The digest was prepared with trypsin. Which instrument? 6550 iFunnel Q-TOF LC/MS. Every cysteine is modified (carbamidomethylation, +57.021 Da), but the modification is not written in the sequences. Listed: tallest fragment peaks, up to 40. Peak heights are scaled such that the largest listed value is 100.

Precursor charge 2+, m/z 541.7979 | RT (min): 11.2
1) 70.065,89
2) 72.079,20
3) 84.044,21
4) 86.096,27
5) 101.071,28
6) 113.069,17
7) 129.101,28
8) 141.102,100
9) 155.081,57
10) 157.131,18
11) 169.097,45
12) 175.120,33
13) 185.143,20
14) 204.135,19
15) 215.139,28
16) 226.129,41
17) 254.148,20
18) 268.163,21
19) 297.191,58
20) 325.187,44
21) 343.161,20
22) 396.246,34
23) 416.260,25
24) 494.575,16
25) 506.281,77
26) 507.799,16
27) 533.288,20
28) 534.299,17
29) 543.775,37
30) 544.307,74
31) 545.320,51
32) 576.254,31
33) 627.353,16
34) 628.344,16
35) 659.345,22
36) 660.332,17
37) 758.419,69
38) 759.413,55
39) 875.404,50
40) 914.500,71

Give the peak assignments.
70.065	imm P
72.079	imm V
84.044	imm E-H2O
86.096	imm L/I
101.071	imm Q
141.102	a(2)
155.081	PG internal
169.097	b(2)
175.120	y(1)
254.148	PGV internal
297.191	a(4)
325.187	b(4)
343.161	VNE internal
416.260	y(3)
506.281	y(9)++
533.288	precursor-NH3++
659.345	y(5)
758.419	y(6)
914.500	y(8)

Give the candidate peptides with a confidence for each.
APGVVNEQLR
Estimated confidence: 99%

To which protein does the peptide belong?
Sodium-extruding oxaloacetate decarboxylase subunit alpha (oadA, A0ABR6V6G1), residues 377 to 386.